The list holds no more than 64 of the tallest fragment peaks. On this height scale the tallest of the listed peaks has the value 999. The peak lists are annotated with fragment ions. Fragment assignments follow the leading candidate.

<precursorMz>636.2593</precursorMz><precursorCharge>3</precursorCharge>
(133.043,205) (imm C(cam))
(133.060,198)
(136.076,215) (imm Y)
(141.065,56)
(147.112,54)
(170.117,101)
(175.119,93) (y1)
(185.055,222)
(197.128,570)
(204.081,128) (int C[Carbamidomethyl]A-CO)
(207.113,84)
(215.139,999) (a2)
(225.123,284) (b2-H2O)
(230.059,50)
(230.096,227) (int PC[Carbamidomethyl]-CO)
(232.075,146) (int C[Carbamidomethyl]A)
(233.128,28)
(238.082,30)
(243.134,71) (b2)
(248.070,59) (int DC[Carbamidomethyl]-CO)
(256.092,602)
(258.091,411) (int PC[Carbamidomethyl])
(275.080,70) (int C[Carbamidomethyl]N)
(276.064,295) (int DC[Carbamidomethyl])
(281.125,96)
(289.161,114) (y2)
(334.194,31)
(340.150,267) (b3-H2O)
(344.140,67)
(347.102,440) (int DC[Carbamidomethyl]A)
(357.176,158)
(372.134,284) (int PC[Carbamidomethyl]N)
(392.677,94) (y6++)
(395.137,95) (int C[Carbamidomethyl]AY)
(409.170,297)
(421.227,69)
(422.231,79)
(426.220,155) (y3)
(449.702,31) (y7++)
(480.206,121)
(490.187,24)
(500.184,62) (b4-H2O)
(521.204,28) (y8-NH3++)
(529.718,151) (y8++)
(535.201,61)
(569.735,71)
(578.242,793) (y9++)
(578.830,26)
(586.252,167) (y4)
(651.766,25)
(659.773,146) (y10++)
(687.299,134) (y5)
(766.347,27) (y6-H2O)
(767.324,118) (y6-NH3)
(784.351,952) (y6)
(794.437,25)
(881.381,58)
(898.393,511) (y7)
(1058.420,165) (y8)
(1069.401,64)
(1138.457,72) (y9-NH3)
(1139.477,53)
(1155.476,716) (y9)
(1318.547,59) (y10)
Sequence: EIDC[Carbamidomethyl]AYPC[Carbamidomethyl]NPTC[Carbamidomethyl]HNR
Chance of being right: 99%
Modified residues: carbamidomethylation on C4, carbamidomethylation on C8 and carbamidomethylation on C12; Chemical formula: C76H115N25O27S3; Precursor error: +0.2 ppm; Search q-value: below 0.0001; From protein: Pectin acetylesterase (LOC100781246, I1MMH5); Residues: 390-404; Protein's organism: Glycine max; Stretches of unproven order: E1-I2, D3-A5

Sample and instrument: Species sampled: Glycine max. Digestion enzyme: trypsin. The data come from Q Exactive HF.